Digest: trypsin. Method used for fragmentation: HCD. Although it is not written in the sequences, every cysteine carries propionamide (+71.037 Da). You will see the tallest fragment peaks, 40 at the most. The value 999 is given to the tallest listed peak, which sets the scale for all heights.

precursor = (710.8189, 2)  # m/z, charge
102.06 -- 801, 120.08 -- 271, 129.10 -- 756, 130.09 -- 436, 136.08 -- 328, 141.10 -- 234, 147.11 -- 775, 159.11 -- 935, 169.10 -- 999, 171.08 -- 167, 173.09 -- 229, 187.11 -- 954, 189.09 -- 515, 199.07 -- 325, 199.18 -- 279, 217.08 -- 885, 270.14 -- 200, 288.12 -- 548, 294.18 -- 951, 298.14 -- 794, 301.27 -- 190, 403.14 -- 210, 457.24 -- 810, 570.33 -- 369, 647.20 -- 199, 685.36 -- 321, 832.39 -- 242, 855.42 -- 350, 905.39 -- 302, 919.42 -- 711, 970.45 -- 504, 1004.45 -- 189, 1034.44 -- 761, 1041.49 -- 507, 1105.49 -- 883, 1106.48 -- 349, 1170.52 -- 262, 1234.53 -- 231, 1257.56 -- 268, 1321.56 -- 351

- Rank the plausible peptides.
  VSEADSM[Oxidation]DLYFK
Probability: 99%

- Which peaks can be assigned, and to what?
  102.06 = Imm-E, 120.08 = Imm-F, 129.10 = y1-H2O, 130.09 = y1-NH3, 136.08 = Imm-Y, 147.11 = y1, 159.11 = a2, 169.10 = b2-H2O, 187.11 = b2, 189.09 = internal SE-CO, 199.07 = internal SE-H2O, 217.08 = internal SE, 288.12 = internal SEA, 294.18 = y2, 298.14 = b3-H2O, 403.14 = internal SEAD, 457.24 = y3, 570.33 = y4, 685.36 = y5, 832.39 = y6, 855.42 = y7-CH4SO, 919.42 = y7, 970.45 = y8-CH4SO, 1034.44 = y8, 1041.49 = y9-CH4SO, 1105.49 = y9, 1234.53 = y10, 1257.56 = y11-CH4SO, 1321.56 = y11

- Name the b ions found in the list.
  b2.